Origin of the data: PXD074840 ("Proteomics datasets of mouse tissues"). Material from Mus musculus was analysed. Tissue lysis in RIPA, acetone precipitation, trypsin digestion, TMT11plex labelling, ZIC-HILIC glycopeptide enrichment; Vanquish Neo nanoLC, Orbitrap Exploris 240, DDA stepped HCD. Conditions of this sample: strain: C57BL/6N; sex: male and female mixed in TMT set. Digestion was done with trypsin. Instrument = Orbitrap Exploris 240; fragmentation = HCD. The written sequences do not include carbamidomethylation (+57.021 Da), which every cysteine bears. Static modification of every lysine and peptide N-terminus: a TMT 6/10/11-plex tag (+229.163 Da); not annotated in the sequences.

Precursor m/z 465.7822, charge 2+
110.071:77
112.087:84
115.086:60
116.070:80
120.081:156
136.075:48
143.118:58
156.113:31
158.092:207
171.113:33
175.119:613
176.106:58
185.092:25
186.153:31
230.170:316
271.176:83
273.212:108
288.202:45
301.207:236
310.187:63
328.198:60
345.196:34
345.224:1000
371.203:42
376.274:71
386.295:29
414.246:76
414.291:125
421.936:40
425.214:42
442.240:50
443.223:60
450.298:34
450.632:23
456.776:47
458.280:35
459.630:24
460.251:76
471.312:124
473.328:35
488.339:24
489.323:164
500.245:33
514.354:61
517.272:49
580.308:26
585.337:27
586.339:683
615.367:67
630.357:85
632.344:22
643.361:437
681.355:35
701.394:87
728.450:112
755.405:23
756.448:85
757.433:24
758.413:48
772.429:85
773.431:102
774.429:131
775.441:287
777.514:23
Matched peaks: 175.12 is y1, 288.20 is y2, 345.22 is y3, 460.25 is y4, 517.27 is y5, 630.36 is y6, 301.21 is b1, 414.29 is b2, 471.31 is b3, 586.34 is b4, 643.36 is b5, 756.45 is b6, 158.09 is y1-NH3, 271.18 is y2-NH3, 328.20 is y3-NH3, 442.24 is y4-H2O, 443.22 is y4-NH3, 500.25 is y5-NH3, 273.21 is a1, 386.30 is a2, 615.37 is a5, 728.45 is a6, 456.78 is parent-H2O(2+), 143.12 is int LG-CO, 171.11 is int LG, 112.09 is imm R-NH3, 230.17 is whole tag
Proposed sequence: ALGN[+0.9840]GLR [99%]
Modified residues: deamidation on N4 | Formula: C37[13C]4H72N11[15N]O12 | Calculated mass: 929.5497 Da | Cleavages seen: 6 of 6 | Neutral mass: 929.550 Da | Order not shown by the fragments: none